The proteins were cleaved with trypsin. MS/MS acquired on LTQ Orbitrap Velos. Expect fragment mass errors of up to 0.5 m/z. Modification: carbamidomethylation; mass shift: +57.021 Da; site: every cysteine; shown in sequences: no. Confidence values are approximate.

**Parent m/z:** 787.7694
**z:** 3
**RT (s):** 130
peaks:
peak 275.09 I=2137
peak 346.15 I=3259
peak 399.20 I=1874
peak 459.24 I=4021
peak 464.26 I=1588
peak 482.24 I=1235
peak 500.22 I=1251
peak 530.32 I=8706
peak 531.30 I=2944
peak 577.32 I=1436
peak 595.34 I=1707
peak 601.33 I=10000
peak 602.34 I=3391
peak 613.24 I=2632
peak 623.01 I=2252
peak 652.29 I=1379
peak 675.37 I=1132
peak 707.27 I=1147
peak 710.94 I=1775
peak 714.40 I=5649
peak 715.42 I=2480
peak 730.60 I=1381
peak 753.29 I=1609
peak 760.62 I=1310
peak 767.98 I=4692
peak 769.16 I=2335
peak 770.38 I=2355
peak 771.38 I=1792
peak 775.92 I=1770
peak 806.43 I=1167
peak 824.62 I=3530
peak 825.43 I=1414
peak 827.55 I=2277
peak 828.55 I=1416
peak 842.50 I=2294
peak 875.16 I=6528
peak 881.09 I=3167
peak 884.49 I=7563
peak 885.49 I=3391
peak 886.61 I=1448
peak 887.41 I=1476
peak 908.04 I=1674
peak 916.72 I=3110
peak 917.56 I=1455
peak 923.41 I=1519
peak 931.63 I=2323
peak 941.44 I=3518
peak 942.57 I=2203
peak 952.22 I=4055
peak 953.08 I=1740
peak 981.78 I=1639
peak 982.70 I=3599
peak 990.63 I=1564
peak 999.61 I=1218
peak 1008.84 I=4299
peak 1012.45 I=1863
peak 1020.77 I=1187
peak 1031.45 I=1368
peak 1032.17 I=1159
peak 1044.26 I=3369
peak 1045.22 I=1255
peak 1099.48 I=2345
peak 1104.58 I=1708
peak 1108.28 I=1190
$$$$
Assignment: EGIVTLGTAVYSASQGLLAALAGAK [high, 99%]
Elemental formula: C105H177N27O34; Calculated monoisotopic mass: 2360.2951 Da; Bonds covered: 16 of 24; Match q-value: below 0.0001
Fragment assignments:
ion	m/z
y3 +GAK	275.09
y4 +A	346.15
y5 +L	459.24
y6 +A	530.32
y7 +A	601.33
y8 +L	714.40
y9 +L	827.55
y10 +G	884.49
y11 +Q	1012.45
y15++	710.94
y16++ +V	760.62
y19++ +GTA	875.16
y20++ +L	931.63
y22++ +VT	1031.45
b4	399.20
b5 +T	500.22
b6 +L	613.24
b9 +GTA	842.50
b10 +V	941.44
b11 +Y	1104.58
b14++ +SAS	675.37
b16++ +QG	767.98
b17++ +L	824.62
b18++ +L	881.09
b19++ +A	916.72
b20++ +A	952.22
b21++ +L	1008.84
b22++ +A	1044.26
b5-H2O	482.24
b6-H2O	595.34
b7-H2O	652.29
b13-H2O++	623.01
b21-H2O++	999.61
y6 M+1	531.30
y7 M+1	602.34
y8 M+1	715.42
y9 M+1	828.55
y10 M+1	885.49
b10 M+1	942.57